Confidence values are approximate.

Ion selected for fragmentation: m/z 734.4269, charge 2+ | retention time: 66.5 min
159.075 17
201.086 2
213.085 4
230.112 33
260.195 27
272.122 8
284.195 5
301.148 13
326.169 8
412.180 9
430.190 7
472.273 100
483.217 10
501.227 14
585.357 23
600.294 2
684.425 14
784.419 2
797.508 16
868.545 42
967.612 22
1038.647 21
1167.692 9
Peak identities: 159.075 b2; 201.086 internal AQ[+0.9840]; 213.085 internal PD; 230.112 b3; 260.195 y2; 272.122 internal AAQ[+0.9840]; 284.195 internal VAL; 301.148 b4; 326.169 internal LPD; 412.180 b5-H2O; 430.190 b5; 472.273 y4; 483.217 b6-H2O; 501.227 b6; 585.357 y5; 600.294 b7; 684.425 y6; 784.419 b9; 797.508 y7; 868.545 y8; 967.612 y9; 1038.647 y10; 1167.692 y11
ID: TGAAQ[+0.9840]AVALVLPDLK
Certainty: high, 99%
Runners-up: none
Mods: deamidation on Q5 | Mass error: +3.3 ppm | Bond coverage: 11 of 14 | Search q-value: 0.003 | Measured neutral mass: 1466.839 Da | Residues whose order the peaks leave open: T1-G2, P12-D13, L14-K15

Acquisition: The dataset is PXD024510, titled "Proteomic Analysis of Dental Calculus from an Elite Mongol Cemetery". Conditions of this sample: organism: Homo sapiens; material: dental calculus (archaeological); extract: SP3 protein extraction, trypsin digest. The digestion used trypsin. The mass spectrometer was Q Exactive.